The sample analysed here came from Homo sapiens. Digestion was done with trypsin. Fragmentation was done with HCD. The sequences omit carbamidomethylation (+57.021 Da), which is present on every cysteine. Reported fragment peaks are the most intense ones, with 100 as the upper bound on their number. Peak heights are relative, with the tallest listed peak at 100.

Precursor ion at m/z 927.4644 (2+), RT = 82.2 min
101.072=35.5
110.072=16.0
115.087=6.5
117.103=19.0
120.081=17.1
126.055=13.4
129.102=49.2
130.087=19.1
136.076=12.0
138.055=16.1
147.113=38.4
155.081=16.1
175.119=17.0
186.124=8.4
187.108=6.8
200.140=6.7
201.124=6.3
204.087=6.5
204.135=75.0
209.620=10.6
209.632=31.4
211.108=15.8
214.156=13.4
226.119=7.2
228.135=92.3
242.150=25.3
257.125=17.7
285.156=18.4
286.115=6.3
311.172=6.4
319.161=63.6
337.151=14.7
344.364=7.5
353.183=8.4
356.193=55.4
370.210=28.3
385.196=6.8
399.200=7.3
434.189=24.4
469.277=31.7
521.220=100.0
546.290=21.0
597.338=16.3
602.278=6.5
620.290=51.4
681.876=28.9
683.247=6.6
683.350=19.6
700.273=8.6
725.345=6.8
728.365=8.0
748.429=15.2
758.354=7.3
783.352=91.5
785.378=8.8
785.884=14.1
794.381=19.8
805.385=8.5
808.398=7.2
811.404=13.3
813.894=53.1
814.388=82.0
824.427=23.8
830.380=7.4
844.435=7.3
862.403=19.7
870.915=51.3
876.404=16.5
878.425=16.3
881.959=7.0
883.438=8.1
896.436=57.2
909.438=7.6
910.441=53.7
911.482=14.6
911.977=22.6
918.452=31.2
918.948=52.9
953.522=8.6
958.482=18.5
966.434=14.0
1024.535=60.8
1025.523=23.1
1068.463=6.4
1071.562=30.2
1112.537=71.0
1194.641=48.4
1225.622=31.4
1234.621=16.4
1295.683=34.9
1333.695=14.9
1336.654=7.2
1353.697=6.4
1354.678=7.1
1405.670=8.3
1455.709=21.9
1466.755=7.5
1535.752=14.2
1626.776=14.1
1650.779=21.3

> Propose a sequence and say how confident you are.
INGNCTGIKIYVSDDGK
How sure: very likely, 90%

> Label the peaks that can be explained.
y(1)-18 129.102
y(1)-17 130.087
immonium Y 136.076
y(1) 147.113
y(2)-18 186.124
y(2)-17 187.108
a(2) 200.140
y(2) 204.135
b(2)-17 211.108
b(2) 228.135
b(3) 285.156
internal NGN 286.115
y(3) 319.161
b(4) 399.200
y(4) 434.189
y(5) 521.220
y(6)-18 602.278
y(6) 620.290
b(7)-17 700.273
y(13)^2 728.365
y(7) 783.352
y(14)^2 785.378
y(14)^2+i 785.884
y(15)-17^2 805.385
y(15)^2 813.894
b(8) 830.380
y(16)-17^2 862.403
y(16)^2 870.915
y(8)-18 878.425
y(8) 896.436
p-18^2 918.452
p-17^2 918.948
b(9) 958.482
y(9) 1024.535
b(10) 1071.562
y(11) 1194.641
b(11) 1234.621
y(12) 1295.683
b(12) 1333.695
y(13) 1455.709
b(14) 1535.752
y(15) 1626.776
b(15) 1650.779

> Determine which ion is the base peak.
For m/z 521.220, the assignment is y(5): the last 5 residues (SDDGK), charge 1+.

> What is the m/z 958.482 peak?
You are looking at b(9) at m/z 958.482, which corresponds to the first 9 residues (INGNCTGIK), charge 1+.

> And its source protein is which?
Pancreatic alpha-amylase (AMY2A, P04746), residues 473 to 489 (other genes whose proteins hold it: 4).

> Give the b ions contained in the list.
b2, b3, b4, b8, b9, b10, b11, b12, b14 and b15.